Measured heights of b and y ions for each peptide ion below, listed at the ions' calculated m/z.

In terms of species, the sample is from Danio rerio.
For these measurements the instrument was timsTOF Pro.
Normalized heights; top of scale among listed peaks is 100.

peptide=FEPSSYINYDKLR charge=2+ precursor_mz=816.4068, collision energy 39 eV
277.118 83 b2
288.203 13 y2
416.298 82 y3
531.325 17 y4
694.388 31 y5
711.298 25 b6
808.431 49 y6
824.383 31 b7
921.515 14 y7
1084.579 54 y8
1171.611 41 y9
1258.643 30 y10
1355.695 100 y11

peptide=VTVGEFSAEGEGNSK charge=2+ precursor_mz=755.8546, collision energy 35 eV
201.123 28 b2
348.188 78 y3
357.213 44 b4
405.209 53 y4
486.256 29 b5
534.252 38 y5
591.273 12 y6
633.324 41 b6
720.316 46 y7
720.356 100 b7
791.353 35 y8
791.393 13 b8
878.385 60 y9
1025.453 16 y10
1154.496 11 y11
1211.517 28 y12
1310.586 22 y13

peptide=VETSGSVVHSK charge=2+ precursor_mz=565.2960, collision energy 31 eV
229.118 68 b2
330.166 28 b3
371.204 74 y3
470.272 38 y4
569.341 40 y5
656.373 9 y6
660.320 10 b7
713.394 100 y7
759.388 8 b8
800.426 31 y8
901.474 62 y9
1030.516 50 y10